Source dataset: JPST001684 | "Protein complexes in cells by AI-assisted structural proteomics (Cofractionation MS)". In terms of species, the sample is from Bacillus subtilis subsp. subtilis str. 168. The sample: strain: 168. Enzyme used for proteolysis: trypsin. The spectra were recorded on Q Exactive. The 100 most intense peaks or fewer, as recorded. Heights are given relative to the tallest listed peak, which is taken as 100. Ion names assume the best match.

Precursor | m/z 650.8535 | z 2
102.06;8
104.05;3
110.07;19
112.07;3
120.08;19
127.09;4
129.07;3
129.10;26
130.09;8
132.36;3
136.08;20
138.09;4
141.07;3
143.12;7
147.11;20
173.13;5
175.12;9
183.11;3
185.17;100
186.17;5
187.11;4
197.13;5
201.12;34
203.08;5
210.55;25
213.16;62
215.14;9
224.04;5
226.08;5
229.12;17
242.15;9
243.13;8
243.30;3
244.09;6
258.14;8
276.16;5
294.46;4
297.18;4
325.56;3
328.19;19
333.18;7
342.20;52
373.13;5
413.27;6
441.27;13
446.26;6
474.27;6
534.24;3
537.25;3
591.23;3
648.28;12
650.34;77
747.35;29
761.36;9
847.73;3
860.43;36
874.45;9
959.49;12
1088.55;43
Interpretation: no confident match
Measured neutral mass: 1299.692 Da